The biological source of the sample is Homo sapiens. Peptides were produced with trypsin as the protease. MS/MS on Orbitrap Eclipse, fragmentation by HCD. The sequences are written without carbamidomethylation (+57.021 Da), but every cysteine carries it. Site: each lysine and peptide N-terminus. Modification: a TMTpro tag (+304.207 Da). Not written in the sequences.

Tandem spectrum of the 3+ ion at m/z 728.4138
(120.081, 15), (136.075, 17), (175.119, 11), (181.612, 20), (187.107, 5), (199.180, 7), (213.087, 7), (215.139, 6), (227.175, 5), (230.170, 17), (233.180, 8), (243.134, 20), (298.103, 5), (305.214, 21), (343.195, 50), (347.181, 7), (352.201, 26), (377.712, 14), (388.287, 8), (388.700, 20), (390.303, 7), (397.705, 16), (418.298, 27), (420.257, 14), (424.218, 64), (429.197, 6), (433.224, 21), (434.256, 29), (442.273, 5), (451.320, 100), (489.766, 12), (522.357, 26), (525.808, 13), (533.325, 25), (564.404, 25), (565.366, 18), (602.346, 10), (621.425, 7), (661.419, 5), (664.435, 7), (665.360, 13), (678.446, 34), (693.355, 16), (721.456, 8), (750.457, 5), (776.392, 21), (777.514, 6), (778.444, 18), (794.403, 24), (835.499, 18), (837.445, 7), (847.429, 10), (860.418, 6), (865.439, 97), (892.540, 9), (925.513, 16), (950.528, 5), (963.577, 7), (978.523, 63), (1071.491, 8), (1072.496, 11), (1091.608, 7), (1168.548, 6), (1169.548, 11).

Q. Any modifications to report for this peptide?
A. Nope.

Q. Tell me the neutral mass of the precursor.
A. It is 2182.220 Da, since (m/z − 1.00728) × 3 gives that value.

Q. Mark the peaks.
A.
451.320 y1
564.404 y2
678.446 y3
777.514 y4
892.540 y5
963.577 y6
434.256 b1
533.325 b2
693.355 b3
794.403 b4
865.439 b5
978.523 b6
1091.608 b7
661.419 y3-NH3
776.392 b4-H2O
847.429 b5-H2O
665.360 a3
837.445 a5
950.528 a6
199.180 LL-CO internal
215.139 LE-CO internal
227.175 LL internal
243.134 LE internal
429.197 LEAD internal
305.214 intact tag

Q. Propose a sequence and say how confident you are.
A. EVCTALLEADVNIK (0.99)

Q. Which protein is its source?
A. Signal recognition particle subunit SRP54 (SRP54, P61011), residues 34 to 47.

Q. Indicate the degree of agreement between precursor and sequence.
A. Referenced to the computed m/z of 728.4128, the error is +1.4 ppm.